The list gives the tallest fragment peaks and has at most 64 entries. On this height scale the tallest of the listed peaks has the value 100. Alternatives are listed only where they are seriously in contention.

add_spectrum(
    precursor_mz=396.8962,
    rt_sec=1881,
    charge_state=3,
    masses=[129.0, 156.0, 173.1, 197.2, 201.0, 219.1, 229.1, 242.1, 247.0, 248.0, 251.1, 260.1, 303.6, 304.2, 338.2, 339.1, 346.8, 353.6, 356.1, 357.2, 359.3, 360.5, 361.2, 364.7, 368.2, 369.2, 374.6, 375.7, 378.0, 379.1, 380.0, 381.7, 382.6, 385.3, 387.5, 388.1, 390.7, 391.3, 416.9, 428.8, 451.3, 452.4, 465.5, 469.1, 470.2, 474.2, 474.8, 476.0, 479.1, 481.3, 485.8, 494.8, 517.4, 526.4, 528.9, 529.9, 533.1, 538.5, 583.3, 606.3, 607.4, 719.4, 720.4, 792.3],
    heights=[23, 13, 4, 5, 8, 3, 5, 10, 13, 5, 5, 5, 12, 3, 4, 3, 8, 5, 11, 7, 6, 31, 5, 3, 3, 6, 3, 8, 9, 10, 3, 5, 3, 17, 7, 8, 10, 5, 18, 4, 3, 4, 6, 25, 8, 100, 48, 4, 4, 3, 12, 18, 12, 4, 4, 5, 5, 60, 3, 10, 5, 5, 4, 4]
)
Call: LKDILHLAEH - very high
Intensity explained: 47%
Cleavage: one end was not made by the enzyme
Identified fragments:
mz,ion
474.2,y8^2
538.5,y9^2
360.5,y6^2 or b6^2
469.1,y4
416.9,y7^2
156.0,y1
303.6,y5^2
517.4,b9^2
356.1,y3
242.1,b2
606.3,y5
607.4,y5 M+1
719.4,y6
583.3,b5

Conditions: Sample conditions: run type: standard; material: synthetic tryptic peptide pool. Data were collected with CID fragmentation on Orbitrap Fusion ETD. Fragments were measured at unit resolution, so match them within 0.5 m/z. Origin: chemical peptide synthesis.